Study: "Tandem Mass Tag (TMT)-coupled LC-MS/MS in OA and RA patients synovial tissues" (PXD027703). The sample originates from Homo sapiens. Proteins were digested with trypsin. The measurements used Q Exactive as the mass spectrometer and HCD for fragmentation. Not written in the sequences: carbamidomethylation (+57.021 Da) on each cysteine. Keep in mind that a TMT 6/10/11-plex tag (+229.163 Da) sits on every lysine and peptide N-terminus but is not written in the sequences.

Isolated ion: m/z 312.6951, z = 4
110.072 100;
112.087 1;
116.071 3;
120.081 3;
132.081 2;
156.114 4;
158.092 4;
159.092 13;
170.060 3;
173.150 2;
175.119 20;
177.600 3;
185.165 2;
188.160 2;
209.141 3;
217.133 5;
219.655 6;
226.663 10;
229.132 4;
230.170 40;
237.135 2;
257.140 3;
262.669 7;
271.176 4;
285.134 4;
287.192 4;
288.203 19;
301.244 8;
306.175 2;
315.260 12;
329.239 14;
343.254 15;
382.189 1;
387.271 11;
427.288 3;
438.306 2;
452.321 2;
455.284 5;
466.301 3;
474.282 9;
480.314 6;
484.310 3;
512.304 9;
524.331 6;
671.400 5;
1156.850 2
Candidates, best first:
* LHPFHVIR [99%]
Modified residues: only the fixed ones | Theoretical neutral mass: 1246.7502 Da | Mass error: +0.9 ppm | Share of listed intensity explained: 69% | Backbone bonds with an ion: 7 of 7 | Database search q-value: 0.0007 | Observed mass: 1246.751 Da | Residues whose order the peaks leave open: none
Fragment assignments: imm. H 110.072 | tag ion 230.170 | y1 175.119 | y2 288.203 | b1 343.254 | a1 315.260 | y3 387.271 | y4²⁺ 262.669 | y4 524.331 | b2 480.314 | y5 671.400 | y1-NH3 158.092 | y2-NH3 271.176 | int. FH 285.134 | int. HV-CO 209.141 | int. FH-CO 257.140 | imm. F 120.081 | int. HV 237.135 | a2 452.321 | imm. R-NH3 112.087 | int. HPF 382.189